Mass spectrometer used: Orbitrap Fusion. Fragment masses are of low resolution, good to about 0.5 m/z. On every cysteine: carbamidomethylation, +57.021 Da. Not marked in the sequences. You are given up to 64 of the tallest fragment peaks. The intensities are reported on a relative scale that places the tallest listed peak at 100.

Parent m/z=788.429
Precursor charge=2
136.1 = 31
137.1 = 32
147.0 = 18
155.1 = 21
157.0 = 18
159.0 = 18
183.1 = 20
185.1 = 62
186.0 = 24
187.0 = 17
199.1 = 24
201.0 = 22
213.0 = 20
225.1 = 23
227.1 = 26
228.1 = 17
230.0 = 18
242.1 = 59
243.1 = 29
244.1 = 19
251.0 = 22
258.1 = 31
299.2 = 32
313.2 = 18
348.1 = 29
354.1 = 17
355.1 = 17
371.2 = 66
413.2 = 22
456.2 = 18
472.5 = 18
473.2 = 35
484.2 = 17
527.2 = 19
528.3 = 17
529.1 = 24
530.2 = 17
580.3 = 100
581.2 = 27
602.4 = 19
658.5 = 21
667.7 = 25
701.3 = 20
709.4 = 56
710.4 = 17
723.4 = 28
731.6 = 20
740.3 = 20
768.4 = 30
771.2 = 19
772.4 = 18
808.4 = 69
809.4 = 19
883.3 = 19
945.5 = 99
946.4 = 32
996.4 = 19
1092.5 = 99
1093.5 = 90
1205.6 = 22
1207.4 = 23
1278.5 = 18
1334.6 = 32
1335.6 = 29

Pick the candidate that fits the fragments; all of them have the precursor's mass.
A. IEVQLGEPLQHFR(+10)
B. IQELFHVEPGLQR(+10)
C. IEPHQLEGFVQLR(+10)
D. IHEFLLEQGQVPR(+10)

The answer is B, IQELFHVEPGLQR(+10). b and y ions that find a matching peak: 5 for A, 19 for B, 5 for C and 5 for D.

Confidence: 0.99
Assigned peaks:
  185.1 y1
  225.1 b2-17
  242.1 b2
  313.2 y2
  354.1 b3-17
  371.2 b3
  456.2 a4
  473.2 y8^2
  484.2 b4
  580.3 y5
  581.2 y5 isotope
  709.4 y6
  710.4 y6 isotope
  740.3 a6
  768.4 b6
  808.4 y7
  809.4 y7 isotope
  945.5 y8
  946.4 y8 isotope
  996.4 b8
  1092.5 y9
  1205.6 y10
  1334.6 y11
  1335.6 y11 isotope